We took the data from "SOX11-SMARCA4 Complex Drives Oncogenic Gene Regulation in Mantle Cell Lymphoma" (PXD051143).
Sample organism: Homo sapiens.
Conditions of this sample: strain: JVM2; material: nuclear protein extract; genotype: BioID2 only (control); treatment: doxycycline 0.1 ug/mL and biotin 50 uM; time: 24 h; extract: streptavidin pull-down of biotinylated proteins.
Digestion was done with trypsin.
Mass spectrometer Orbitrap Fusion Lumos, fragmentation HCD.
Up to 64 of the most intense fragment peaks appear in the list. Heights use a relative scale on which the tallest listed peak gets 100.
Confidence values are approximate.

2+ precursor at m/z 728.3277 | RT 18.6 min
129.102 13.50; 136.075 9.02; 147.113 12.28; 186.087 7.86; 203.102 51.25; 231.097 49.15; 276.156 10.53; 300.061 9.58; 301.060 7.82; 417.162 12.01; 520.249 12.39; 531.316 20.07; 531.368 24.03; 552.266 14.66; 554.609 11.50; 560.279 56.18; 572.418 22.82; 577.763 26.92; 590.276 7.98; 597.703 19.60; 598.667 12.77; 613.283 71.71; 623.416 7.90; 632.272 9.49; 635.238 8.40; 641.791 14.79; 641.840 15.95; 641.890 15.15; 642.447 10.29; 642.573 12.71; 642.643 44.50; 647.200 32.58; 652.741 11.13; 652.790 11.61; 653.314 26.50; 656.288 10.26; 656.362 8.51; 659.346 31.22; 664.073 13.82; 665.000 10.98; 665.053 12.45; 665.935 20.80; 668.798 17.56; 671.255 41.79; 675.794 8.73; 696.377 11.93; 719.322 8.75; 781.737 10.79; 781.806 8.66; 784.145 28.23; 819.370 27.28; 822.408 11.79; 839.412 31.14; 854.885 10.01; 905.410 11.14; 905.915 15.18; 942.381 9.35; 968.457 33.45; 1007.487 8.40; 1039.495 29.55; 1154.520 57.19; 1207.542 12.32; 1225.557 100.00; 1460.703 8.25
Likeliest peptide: TEADAEK[Carboxymethyl]TFEEK
Chance of being right: 0.75
Marked peaks:
mz,ion
129.10,y1-H2O
147.11,y1
203.10,a2
231.10,b2
276.16,y2
417.16,b4
520.25,y8++
552.27,y4
577.76,y9++
613.28,y10++
653.31,y5
668.80,y11-H2O++
719.32,precursor-H2O++
839.41,y6
968.46,y7
1039.50,y8
1154.52,y9
1207.54,y10-H2O
1225.56,y10